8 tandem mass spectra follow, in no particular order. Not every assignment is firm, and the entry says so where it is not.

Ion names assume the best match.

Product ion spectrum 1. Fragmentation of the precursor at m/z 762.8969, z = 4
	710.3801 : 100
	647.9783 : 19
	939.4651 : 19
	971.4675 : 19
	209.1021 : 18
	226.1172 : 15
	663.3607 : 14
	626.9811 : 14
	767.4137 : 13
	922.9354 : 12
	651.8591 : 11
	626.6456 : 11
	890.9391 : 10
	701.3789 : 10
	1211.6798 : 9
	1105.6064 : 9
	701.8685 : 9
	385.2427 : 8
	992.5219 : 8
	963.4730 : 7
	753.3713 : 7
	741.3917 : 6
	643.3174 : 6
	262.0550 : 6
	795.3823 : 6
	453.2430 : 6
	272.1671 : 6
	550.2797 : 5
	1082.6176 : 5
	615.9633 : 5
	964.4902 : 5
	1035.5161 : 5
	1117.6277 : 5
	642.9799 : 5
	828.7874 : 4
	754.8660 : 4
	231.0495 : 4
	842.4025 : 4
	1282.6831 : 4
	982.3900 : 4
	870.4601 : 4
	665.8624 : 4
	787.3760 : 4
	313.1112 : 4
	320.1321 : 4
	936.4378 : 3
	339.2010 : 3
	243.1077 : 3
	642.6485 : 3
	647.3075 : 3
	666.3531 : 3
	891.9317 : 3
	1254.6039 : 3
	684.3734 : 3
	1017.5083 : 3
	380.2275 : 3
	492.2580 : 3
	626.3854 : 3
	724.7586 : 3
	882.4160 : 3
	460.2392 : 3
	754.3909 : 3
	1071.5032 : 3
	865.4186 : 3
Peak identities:
y2: 272.1671
y14 2+: 795.3823
y17 2+: 922.9354
y18 2+: 971.4675
y18 3+: 647.9783
b7: 767.4137
b9: 992.5219
b10: 1105.6064
y17-CH4SO 2+: 890.9391
y18-CH4SO 2+: 939.4651
b12-NH3: 1282.6831
int(PQL): 339.2010
int(PQGAV): 453.2430
Proposed peptides:
1. KWPQGAVPQLPPSAPATSEM[Oxidation]TTTPERPR at M+2 - 0.60
2. anything else - 0.40

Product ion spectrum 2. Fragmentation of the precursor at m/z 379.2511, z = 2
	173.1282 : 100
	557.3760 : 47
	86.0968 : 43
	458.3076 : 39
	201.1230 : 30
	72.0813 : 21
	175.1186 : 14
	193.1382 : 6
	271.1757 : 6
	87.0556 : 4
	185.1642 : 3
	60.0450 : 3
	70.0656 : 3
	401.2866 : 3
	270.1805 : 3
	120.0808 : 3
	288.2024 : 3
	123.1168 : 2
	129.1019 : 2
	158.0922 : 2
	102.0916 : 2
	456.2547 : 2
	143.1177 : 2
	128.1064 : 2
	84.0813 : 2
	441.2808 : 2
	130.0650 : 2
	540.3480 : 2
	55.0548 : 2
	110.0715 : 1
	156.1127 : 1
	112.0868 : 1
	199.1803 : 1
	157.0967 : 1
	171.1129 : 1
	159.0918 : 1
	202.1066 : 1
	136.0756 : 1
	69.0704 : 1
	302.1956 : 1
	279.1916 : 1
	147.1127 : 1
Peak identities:
y1: 175.1186
y2: 288.2024
y3: 401.2866
y4: 458.3076
y5: 557.3760
y5 2+: 279.1916
b2: 201.1230
y1-NH3: 158.0922
y2-NH3: 271.1757
y4-NH3: 441.2808
y5-NH3: 540.3480
a1: 60.0450
a2: 173.1282
int(VG-CO): 129.1019
int(GL-CO): 143.1177
int(VG): 157.0967
int(GL): 171.1129
int(LVG): 270.1805
V immonium: 72.0813
L/I immonium: 86.0968
R-NH3 immonium: 112.0868
Proposed peptides:
1. SLVGLLR - 0.99
Intensity explained: 88%
Backbone bonds with an ion: 5 of 6
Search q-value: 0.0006

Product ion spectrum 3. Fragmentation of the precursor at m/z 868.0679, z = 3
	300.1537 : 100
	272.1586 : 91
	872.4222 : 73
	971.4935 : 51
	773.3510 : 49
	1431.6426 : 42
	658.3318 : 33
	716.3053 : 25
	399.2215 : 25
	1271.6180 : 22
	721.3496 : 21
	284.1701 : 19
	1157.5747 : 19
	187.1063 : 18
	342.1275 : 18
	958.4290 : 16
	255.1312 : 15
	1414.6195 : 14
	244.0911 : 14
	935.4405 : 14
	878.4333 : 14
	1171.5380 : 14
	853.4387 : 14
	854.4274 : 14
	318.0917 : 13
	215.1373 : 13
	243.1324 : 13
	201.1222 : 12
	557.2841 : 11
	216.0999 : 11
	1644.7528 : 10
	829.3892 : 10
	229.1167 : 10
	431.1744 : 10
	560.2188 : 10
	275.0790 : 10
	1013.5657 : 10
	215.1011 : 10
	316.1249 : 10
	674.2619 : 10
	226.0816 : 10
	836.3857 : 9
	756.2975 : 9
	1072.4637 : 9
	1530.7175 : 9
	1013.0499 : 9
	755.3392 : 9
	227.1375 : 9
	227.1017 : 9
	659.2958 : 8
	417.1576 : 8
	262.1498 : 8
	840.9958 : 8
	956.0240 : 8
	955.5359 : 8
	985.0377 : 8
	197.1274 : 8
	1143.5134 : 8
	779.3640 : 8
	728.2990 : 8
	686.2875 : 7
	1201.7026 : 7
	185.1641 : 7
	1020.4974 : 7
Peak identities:
y2: 284.1701
y4: 557.2841
y5: 658.3318
y6: 773.3510
y7: 872.4222
y8: 971.4935
y9: 1157.5747
y10: 1271.6180
y11: 1431.6426
y12: 1530.7175
y13: 1644.7528
b2: 300.1537
b3: 399.2215
b6: 716.3053
b7: 829.3892
b8: 958.4290
b9: 1072.4637
b10: 1171.5380
y6-H2O: 755.3392
y11-NH3: 1414.6195
y15-NH3 2+: 935.4405
y19-NH3 2+: 1143.5134
a2: 272.1586
int(VS): 187.1063
int(EV-CO): 201.1222
int(VD): 215.1011
int(LE-CO): 215.1373
int(EN-H2O): 226.0816
int(EV): 229.1167
int(LE): 243.1324
int(EN): 244.0911
int(C[Carbamidomethyl]N): 275.0790
int(SDD): 318.0917
int(VSDD): 417.1576
int(EVSD): 431.1744
Proposed peptides:
1. [Carbamidomethyl]-LEVSDDLENVC[Carbamidomethyl]NWVVDTC[Carbamidomethyl]LHK - 0.70
2. anything else - 0.30

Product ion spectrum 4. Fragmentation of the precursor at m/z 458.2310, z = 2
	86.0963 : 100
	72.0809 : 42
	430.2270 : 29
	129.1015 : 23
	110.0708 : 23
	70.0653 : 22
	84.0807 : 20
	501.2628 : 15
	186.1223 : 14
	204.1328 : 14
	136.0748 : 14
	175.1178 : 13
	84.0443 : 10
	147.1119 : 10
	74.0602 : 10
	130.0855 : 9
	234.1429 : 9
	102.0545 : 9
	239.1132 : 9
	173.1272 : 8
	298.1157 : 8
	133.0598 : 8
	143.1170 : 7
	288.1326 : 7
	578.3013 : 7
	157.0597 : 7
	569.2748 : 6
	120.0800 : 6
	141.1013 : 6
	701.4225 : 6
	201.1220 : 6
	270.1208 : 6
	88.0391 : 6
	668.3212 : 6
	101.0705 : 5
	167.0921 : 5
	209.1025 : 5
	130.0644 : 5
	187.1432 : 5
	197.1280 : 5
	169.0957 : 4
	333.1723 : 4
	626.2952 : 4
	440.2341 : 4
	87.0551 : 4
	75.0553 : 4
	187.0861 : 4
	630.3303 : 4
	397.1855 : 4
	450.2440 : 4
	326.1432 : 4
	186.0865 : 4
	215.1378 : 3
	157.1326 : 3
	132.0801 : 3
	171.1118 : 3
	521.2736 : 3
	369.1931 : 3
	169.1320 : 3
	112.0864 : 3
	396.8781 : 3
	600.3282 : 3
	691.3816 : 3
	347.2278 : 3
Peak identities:
y1: 147.1119
y2: 333.1723
y3: 430.2270
y4: 501.2628
y5: 600.3282
y1-H2O: 129.1015
y1-NH3: 130.0855
b2-H2O: 298.1157
b3-H2O: 397.1855
a1: 102.0545
a2: 288.1326
P immonium: 70.0653
V immonium: 72.0809
E-H2O immonium: 84.0443
K-NH3 immonium: 84.0807
Proposed peptides:
1. EWVAPE[Carbamidomethyl]K - 0.75
2. anything else - 0.25

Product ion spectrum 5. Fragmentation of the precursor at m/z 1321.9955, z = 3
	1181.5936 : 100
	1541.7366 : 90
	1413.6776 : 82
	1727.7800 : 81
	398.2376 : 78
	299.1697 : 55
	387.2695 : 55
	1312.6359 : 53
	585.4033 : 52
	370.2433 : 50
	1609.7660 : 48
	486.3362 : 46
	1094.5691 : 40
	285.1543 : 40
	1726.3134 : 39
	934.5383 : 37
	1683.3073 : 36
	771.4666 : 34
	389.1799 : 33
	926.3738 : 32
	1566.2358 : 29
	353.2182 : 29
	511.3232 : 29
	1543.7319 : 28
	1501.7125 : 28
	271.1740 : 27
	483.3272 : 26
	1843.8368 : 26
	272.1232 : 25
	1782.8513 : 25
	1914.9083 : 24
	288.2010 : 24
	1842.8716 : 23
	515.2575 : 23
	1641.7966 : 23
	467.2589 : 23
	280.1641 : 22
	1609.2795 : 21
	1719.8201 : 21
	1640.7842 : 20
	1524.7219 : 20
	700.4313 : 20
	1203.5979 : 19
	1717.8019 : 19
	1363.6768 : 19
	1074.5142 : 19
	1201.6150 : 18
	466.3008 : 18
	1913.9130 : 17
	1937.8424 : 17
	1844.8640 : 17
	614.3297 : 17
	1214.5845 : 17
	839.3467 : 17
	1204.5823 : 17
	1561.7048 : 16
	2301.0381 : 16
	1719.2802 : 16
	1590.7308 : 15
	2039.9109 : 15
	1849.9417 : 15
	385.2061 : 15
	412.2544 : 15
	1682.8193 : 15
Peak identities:
y2: 288.2010
y3: 387.2695
y4: 486.3362
y5: 585.4033
y6: 700.4313
y7: 771.4666
y8: 934.5383
y9: 1094.5691
y10: 1181.5936
y11: 1312.6359
y12: 1413.6776
y13: 1541.7366
y14: 1640.7842
y16: 1842.8716
y17: 1913.9130
y22 2+: 1214.5845
y30 2+: 1609.2795
y32 2+: 1726.3134
y33 2+: 1782.8513
b4: 299.1697
b5: 398.2376
b6: 511.3232
y2-NH3: 271.1740
y3-NH3: 370.2433
y13-NH3: 1524.7219
y32-NH3 2+: 1717.8019
a6: 483.3272
int(GGAV): 285.1543
int(ADVV): 385.2061
y14 M+1: 1641.7966
y17 M+1: 1914.9083
Proposed peptides:
1. LGGAVLSFSEATSSVQKGESLADSVQTMSC[Carbamidomethyl]YADVVVLR at M+2 - 0.95
Intensity explained: 61%
Backbone bonds with an ion: 20 of 37
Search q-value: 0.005

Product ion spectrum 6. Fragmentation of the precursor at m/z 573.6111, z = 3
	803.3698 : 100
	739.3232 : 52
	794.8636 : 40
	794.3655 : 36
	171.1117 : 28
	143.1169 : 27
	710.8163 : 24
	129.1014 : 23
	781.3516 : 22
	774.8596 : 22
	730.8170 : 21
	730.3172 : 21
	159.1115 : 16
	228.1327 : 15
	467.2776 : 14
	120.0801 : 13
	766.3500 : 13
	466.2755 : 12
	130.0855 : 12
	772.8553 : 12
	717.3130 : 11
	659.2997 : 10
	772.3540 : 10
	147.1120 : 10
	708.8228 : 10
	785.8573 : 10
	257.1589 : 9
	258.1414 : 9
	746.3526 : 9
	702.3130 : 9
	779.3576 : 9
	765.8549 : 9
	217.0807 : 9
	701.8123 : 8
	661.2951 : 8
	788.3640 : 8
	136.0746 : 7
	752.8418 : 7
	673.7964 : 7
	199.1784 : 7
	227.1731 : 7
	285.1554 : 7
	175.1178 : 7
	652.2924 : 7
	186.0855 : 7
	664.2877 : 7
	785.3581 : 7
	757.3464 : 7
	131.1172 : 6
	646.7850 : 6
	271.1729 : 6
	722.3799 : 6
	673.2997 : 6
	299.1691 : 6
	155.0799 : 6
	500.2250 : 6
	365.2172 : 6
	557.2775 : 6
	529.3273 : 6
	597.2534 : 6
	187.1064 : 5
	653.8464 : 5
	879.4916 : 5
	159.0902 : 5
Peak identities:
y1: 147.1120
y12 2+: 661.2951
y14 2+: 746.3526
y15 2+: 774.8596
y16 2+: 803.3698
b2: 171.1117
b3: 228.1327
b4: 299.1691
y1-H2O: 129.1014
y1-NH3: 130.0855
y2-H2O: 257.1589
y2-NH3: 258.1414
y12-H2O 2+: 652.2924
y13-NH3 2+: 702.3130
y15-H2O 2+: 765.8549
y15-NH3 2+: 766.3500
y16-H2O 2+: 794.3655
y16-NH3 2+: 794.8636
a2: 143.1169
a4: 271.1729
int(SV-CO): 159.1115
int(GGA): 186.0855
int(SV): 187.1064
int(GGAV): 285.1554
F immonium: 120.0801
Proposed peptides:
1. LGGAVLSFSEATSSVQK + a calcium ion in place of two protons (+37.947 Da) (site open) - 0.40
2. anything else - 0.60

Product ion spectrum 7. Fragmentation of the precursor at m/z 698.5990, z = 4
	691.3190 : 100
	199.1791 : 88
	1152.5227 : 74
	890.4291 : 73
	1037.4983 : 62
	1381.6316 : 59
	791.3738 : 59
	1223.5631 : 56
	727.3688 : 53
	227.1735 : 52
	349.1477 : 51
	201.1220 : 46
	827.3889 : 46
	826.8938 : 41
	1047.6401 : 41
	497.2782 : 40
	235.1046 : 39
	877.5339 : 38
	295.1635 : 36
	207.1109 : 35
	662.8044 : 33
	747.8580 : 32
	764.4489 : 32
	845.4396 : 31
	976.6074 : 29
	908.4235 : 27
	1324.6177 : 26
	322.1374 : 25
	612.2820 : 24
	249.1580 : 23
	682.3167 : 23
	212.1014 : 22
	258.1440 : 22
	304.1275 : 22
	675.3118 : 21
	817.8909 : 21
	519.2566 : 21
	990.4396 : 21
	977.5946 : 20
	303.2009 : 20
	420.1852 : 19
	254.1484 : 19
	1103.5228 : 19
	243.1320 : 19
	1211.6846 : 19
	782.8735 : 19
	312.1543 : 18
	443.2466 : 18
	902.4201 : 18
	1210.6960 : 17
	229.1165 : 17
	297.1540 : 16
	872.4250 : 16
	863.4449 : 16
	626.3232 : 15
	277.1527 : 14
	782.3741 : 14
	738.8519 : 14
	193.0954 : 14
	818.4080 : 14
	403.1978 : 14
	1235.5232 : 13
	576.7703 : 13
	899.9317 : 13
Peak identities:
y3: 303.2009
y4: 497.2782
y5: 626.3232
y6: 727.3688
y7: 890.4291
y8: 1037.4983
y8 2+: 519.2566
y9: 1152.5227
y9 2+: 576.7703
y10: 1223.5631
y10 2+: 612.2820
y11: 1324.6177
y11 2+: 662.8044
y12: 1381.6316
y12 2+: 691.3190
y13 2+: 747.8580
y14 2+: 791.3738
y15 2+: 826.8938
y16 2+: 908.4235
b2: 227.1735
b4: 443.2466
b8: 863.4449
y7-H2O: 872.4250
y12-H2O 2+: 682.3167
y13-H2O 2+: 738.8519
y14-H2O 2+: 782.3741
y15-H2O 2+: 817.8909
b8-H2O: 845.4396
a2: 199.1791
int(SL): 201.1220
int(YA-CO): 207.1109
int(YA): 235.1046
int(LE): 243.1320
int(LY-CO): 249.1580
int(SLG): 258.1440
int(LY): 277.1527
int(YAS-H2O): 304.1275
int(YAS): 322.1374
y14-H2O 2+ M+1: 782.8735
y15 2+ M+1: 827.3889
Proposed peptides:
1. LLESLGYSLYASLGTADFYTEH[Carbamidomethyl]GVK - 0.70
2. anything else - 0.30

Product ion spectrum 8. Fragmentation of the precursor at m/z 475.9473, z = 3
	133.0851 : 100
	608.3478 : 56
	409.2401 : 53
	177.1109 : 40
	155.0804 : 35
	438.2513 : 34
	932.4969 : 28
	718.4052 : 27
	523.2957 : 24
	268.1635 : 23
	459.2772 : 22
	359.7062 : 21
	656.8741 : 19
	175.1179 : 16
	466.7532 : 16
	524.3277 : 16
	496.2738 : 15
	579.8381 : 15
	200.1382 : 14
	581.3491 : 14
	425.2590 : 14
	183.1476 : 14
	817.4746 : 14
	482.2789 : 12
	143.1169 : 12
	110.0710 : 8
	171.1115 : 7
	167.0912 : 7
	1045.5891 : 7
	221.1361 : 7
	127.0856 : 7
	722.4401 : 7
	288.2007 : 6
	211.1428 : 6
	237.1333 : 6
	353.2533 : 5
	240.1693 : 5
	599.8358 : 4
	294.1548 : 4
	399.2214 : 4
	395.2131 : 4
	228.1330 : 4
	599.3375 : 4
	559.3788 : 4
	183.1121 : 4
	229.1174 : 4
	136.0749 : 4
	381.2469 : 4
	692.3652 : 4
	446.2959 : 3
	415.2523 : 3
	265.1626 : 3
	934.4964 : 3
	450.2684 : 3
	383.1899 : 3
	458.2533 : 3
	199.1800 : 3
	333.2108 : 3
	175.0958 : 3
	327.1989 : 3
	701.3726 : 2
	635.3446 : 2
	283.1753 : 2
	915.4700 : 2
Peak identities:
y1: 175.1179
y2: 288.2007
y3: 425.2590
y4: 524.3277
y5: 718.4052
y5 2+: 359.7062
y6: 817.4746
y6 2+: 409.2401
y7: 932.4969
y7 2+: 466.7532
y8: 1045.5891
y8 2+: 523.2957
y9 2+: 579.8381
y10 2+: 608.3478
y11 2+: 656.8741
y11 3+: 438.2513
b2: 211.1428
b3: 268.1635
b4: 381.2469
y5-NH3: 701.3726
y7-NH3: 915.4700
y10-H2O 2+: 599.3375
y10-NH3 2+: 599.8358
a2: 183.1476
a3: 240.1693
a4: 353.2533
int(PG-CO): 127.0856
int(GL-CO): 143.1169
int(PG): 155.0804
int(GL): 171.1115
int(ID): 229.1174
int(VH): 237.1333
int(VH[Carbamidomethyl]): 294.1548
int(GLID): 399.2214
int(PGLID): 496.2738
H immonium: 110.0710
Proposed peptides:
1. LPGLIDVH[Carbamidomethyl]VHLR - 0.40
2. LPGLIDVHVH[Carbamidomethyl]LR - 0.35
3. anything else - 0.25
The peaks do not settle the modification site.

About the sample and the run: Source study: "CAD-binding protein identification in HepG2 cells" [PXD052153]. The biological source of the sample is Homo sapiens. Experimental condition: strain: HepG2; material: cell lysate; genotype: stable expression of FLAG-tagged CAD; treatment: pull-down with bait FLAG-CAD; extract: anti-FLAG M2 affinity purification, on-bead tryptic digest. Digestion of the proteins employed trypsin. Tandem mass spectra were obtained on Q Exactive by means of HCD fragmentation.